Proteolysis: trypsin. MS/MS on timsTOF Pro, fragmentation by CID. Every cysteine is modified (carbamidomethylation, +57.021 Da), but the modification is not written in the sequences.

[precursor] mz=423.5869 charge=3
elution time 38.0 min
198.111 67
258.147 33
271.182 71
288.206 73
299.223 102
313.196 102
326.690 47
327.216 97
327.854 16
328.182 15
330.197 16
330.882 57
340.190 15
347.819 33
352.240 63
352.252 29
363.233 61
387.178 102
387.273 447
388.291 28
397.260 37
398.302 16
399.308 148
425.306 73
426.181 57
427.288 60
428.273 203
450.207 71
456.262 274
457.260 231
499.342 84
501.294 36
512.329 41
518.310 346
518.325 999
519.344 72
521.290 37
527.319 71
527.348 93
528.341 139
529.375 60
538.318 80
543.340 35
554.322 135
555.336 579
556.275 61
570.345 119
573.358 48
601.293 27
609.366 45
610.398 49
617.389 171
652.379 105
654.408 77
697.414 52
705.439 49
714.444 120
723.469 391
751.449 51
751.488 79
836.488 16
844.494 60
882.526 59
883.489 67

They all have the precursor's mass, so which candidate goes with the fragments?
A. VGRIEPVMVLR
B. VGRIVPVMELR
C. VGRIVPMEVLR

A, which is VGRIEPVMVLR.

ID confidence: confident
Identified fragments: 288.206 = y2 +LR; 387.273 = y3 +V; 518.310 = y4 +M; 617.389 = y5 +V; 714.444 = y6 +P; 313.196 = b3 +VGR; 652.379 = b6 +IEP; 326.690 = b6 2+; 751.449 = b7 +V; 501.294 = y4-NH3; 697.414 = y6-NH3; 327.216 = int(GRI); 340.190 = int(IEP)